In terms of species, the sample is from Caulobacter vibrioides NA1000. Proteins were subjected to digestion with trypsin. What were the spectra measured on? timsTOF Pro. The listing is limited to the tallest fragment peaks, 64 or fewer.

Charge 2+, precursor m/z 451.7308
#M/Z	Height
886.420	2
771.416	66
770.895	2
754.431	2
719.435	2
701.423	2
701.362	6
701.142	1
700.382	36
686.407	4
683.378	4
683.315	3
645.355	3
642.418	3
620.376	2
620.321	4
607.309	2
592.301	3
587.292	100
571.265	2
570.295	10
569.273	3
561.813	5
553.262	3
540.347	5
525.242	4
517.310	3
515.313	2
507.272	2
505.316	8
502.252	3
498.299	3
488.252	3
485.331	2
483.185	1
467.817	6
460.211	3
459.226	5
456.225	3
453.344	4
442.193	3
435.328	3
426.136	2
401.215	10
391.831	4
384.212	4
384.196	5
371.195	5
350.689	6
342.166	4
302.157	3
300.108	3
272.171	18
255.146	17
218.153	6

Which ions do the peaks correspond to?
272.171 is y2 +PR | 401.215 is y3 +E | 587.292 is y4 +W | 700.382 is y5 +I | 350.689 is y5(2+) | 771.416 is y6 +A | 502.252 is b4 | 255.146 is y2-17 | 569.273 is y4-18

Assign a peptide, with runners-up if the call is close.
MAIWEPR (prob. 99%)

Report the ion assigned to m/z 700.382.
You are looking at y5 at m/z 700.382, which corresponds to the last 5 residues (IWEPR), charge 1+.

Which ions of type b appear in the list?
b4.

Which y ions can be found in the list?
y2, y3, y4, y5 and y6.

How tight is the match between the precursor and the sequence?
That is an error of -1.1 ppm, since the calculated m/z is 451.7313.